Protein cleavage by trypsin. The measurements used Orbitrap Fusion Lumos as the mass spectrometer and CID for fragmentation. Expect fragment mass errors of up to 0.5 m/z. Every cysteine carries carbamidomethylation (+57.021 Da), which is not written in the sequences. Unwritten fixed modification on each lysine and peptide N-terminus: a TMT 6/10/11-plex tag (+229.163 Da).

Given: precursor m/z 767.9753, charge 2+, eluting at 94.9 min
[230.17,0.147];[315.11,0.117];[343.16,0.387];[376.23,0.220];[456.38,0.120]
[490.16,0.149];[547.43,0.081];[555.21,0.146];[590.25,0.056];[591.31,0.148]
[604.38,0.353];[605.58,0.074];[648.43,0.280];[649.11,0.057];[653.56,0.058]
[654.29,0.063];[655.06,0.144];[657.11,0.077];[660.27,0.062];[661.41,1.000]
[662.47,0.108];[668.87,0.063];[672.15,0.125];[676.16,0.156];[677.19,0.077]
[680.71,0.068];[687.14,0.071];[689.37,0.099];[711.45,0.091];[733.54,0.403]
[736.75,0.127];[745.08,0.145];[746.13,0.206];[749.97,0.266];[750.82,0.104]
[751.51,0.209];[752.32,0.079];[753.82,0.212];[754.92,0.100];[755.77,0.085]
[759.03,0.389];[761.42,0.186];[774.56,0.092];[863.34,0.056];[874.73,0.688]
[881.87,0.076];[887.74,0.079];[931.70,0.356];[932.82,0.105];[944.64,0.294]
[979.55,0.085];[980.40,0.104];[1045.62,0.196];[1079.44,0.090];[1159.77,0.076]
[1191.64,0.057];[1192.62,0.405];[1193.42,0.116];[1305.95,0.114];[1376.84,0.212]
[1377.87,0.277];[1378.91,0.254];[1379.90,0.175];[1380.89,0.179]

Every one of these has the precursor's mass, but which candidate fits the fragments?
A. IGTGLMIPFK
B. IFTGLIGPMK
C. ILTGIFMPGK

Answer: B

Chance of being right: 99%
Annotated peaks:
a1: 315.11
b1: 343.16
y1: 376.23
b2: 490.16
b3: 591.31
y3: 604.38
b4: 648.43
y4: 661.41
y4 M+1: 662.47
precursor-H2O++: 759.03
b5: 761.42
y5: 774.56
b6: 874.73
y6: 887.74
b7: 931.70
b7 M+1: 932.82
y7: 944.64
y8: 1045.62
b9: 1159.77
y9: 1192.62